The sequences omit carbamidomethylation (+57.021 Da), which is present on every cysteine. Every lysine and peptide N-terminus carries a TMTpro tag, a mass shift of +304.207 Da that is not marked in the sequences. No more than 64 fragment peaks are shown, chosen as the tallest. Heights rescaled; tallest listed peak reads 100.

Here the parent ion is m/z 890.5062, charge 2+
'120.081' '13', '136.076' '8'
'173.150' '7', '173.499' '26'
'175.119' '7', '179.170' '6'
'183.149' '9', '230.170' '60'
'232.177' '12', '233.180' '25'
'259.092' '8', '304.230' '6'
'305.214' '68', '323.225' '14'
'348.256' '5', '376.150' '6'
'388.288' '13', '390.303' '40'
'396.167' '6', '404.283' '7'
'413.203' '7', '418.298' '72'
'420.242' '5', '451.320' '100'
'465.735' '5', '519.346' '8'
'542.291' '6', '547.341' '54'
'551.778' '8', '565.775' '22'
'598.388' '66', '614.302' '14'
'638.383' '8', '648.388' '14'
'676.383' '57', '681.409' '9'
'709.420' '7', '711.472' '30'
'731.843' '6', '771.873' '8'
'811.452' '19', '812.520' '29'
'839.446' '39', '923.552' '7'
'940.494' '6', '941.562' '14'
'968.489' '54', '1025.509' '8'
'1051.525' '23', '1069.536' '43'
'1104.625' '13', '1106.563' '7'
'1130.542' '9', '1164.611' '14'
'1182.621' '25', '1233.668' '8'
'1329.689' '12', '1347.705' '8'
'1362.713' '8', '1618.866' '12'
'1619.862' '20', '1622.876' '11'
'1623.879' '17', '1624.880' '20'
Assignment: LEEYETLFK - 0.99
Modifications: only the fixed ones
Formula: C71[13C]14H132N12[15N]4O24
Precursor mass error: +1.5 ppm
Protein: Disabled homolog 2-interacting protein (Dab2ip, Q6P730)
Position in protein: 863-871
Precursor neutral mass: 1778.998 Da
Order taken from the database: none
Marked peaks:
451.320 y1+
598.388 y2+
711.472 y3+
812.520 y4+
941.562 y5+
1104.625 y6+
1233.668 y7+
1362.713 y8+
418.298 b1+
547.341 b2+
676.383 b3+
839.446 b4+
968.489 b5+
1069.536 b6+
1182.621 b7+
1329.689 b8+
923.552 y5-H2O+
1051.525 b6-H2O+
1164.611 b7-H2O+
390.303 a1+
519.346 a2+
648.388 a3+
811.452 a4+
940.494 a5+
259.092 int EE
120.081 immonium F
136.076 immonium Y
305.214 intact tag

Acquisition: Organism(s): Rattus norvegicus. Recorded for this sample: material: whole brain. Cleaved with trypsin. Fragmentation: HCD; instrument: Orbitrap Fusion.